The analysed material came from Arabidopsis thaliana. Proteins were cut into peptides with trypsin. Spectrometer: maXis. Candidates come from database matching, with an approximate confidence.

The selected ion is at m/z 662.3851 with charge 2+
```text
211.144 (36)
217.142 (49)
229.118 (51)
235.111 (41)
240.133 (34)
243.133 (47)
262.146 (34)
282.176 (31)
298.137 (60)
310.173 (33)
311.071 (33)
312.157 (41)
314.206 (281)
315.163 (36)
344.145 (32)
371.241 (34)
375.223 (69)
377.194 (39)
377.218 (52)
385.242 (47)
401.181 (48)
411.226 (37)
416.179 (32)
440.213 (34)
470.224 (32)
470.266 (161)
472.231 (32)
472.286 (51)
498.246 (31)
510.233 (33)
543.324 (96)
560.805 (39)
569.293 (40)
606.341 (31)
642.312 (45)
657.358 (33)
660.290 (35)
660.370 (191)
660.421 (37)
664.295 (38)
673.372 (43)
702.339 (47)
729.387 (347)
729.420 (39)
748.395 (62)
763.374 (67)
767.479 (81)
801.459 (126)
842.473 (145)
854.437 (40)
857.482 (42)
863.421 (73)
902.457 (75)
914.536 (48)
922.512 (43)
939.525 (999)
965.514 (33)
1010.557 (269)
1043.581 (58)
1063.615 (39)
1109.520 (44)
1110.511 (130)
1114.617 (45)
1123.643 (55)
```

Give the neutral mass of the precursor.
It is 1322.756 Da, since (m/z − 1.00728) × 2 gives that value.

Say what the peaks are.
y3 +PVR	371.24
y4 +T	472.29
y5 +A	543.32
y7 +GE	729.39
y8 +I	842.47
y9 +P	939.53
y9++	470.27
y10 +A	1010.56
y11 +L	1123.64
b3 +SLL	314.21
b4 +A	385.24
int PI	211.14
int PIGEAT	569.29

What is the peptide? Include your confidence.
SLLAPIGEATPVR (99%)

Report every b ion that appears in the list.
b3 and b4.

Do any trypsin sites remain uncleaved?
No site was missed.

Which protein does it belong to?
Nitrate reductase [NADH] 2 (NIA2, P11035), residues 640 to 652 (other genes whose proteins hold it: 3).

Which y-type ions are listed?
y3, y4, y5, y7, y8, y9, y10 and y11.